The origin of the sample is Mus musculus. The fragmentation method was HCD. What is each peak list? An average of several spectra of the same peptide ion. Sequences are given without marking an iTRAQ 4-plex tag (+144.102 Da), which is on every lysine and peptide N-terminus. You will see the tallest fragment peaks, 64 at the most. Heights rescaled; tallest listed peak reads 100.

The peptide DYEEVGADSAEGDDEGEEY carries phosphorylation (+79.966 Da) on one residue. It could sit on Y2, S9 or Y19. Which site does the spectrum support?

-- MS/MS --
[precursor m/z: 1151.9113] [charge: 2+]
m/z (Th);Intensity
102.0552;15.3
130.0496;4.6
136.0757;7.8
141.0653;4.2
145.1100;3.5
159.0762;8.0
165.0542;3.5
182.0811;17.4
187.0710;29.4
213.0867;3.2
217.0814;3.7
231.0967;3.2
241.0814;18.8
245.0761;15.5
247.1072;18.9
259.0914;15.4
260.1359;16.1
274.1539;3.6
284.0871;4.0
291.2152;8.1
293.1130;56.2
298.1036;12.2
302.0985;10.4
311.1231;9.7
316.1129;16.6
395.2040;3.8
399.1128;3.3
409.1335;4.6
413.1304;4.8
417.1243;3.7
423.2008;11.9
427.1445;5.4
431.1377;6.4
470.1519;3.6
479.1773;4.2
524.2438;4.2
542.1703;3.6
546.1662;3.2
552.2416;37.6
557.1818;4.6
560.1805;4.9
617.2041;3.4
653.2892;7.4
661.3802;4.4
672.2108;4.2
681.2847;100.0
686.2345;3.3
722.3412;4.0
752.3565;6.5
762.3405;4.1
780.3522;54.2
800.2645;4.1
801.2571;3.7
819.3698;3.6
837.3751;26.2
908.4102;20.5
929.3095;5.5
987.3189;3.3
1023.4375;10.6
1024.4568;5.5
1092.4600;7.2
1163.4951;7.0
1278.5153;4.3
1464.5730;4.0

DYEEVGADS[Phospho]AEGDDEGEEY, with S9 as the site. Looking at b3 at 552.2416, b4 at 681.2847 and b5 at 780.3522, the match is with S9, not with Y2. For y1 at 182.0811 and y2 at 311.1231, S9 gives a match and placement on Y19 gives none.

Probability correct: 99%
Assignments: 681.28 b4, 293.11 y2-H2O, 780.35 b5, 552.24 b3, 187.07 internal AD, 837.38 b6, 908.41 b7, 241.08 internal EE-H2O, 182.08 y1, 316.11 internal EGE, 260.14 b1, 245.08 internal DE, 259.09 internal EE, 102.06 imm(E), 298.10 internal EGE-H2O, 423.20 b2, 1023.44 b8, 302.10 internal EGD, 311.12 y2, 159.08 internal AD-CO, 136.08 imm(Y), 653.29 a4, 1092.46 b9-H3PO4, 1163.50 b10-H3PO4, 752.36 a5, 431.14 internal DEGE, 1024.46 b8 13C, 479.18 y4-H2O, 524.24 a3, 762.34 b5-H2O, 284.09 internal EGD-H2O, 395.20 a2, 417.12 internal EGDD, 217.08 internal DE-CO, 819.37 b6-H2O, 145.11 intact tag, 231.10 internal EE-CO